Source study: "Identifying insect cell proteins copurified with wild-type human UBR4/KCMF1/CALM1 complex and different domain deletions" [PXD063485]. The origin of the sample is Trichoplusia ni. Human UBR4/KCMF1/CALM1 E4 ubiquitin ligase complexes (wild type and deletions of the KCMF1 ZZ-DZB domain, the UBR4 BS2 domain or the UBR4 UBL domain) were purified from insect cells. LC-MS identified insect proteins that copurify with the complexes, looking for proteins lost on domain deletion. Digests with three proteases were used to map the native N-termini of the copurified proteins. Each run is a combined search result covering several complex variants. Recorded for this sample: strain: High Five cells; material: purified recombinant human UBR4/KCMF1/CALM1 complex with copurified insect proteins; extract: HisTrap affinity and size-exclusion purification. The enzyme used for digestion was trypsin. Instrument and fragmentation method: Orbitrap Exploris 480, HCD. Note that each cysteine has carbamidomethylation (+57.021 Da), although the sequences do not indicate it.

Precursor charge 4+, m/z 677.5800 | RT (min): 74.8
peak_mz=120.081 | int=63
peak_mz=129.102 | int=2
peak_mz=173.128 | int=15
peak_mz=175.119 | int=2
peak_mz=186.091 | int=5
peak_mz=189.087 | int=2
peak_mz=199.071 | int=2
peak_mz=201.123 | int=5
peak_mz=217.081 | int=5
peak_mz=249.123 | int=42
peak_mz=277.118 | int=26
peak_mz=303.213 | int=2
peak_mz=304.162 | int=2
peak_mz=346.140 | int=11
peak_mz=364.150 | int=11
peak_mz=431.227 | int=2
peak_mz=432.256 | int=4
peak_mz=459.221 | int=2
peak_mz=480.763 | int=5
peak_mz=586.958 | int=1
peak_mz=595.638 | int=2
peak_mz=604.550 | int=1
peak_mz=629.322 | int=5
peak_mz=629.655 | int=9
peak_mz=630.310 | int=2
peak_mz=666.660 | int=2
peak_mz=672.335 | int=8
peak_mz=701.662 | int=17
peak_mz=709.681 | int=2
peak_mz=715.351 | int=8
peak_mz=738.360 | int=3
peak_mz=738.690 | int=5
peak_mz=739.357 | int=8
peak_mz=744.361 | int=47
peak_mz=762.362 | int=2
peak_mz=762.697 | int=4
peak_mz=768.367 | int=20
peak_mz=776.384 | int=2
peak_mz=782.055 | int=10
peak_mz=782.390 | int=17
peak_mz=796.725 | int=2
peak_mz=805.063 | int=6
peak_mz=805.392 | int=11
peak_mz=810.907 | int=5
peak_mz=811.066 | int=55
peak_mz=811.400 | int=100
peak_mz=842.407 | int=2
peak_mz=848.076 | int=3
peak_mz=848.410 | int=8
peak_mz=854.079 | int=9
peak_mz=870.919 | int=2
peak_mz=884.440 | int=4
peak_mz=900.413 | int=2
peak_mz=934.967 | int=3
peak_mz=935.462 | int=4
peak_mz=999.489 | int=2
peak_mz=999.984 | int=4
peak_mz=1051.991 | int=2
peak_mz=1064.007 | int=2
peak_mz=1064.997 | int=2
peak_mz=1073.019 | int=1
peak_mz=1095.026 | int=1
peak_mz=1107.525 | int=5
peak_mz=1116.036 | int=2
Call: FESISEETFGSFRTEATRAEERK, 99%
Elemental formula: C116H179N33O42
Theoretical neutral mass: 2706.2885 Da
Error: +0.9 ppm
Intensity explained: 80%
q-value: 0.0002
Protein's organism: Trichoplusia ni
Precursor neutral mass: 2706.291 Da
Residues whose order the peaks leave open: F9-E15, A16-E20, R22-K23
Annotation: {"811.400": "y21^3+ M+1", "120.081": "immonium F", "811.066": "y21^3+", "744.361": "y19^3+", "249.123": "a2", "277.118": "b2", "782.390": "y13-17^2+", "173.128": "internal-SI-28", "346.140": "b3-18", "364.150": "b3", "782.055": "y20^3+", "854.079": "y22^3+", "629.655": "y16^3+ M+1", "715.351": "y18^3+", "672.335": "y17^3+", "480.763": "y8^2+", "217.081": "internal-ES", "201.123": "internal-SI", "629.322": "y16^3+", "810.907": "y14-17^2+", "1107.525": "y19-17^2+", "432.256": "y3", "999.984": "y17-17^2+ M+1", "884.440": "y15-17^2+", "935.462": "y16-17^2+ M+1", "934.967": "y16-17^2+", "199.071": "internal-ES-18", "1116.036": "y19^2+", "999.489": "y17-17^2+", "189.087": "internal-ES-28", "129.102": "y1-18", "1064.997": "b19-18^2+", "303.213": "y2", "459.221": "b4-18", "595.638": "y15^3+", "1064.007": "y18-17^2+"}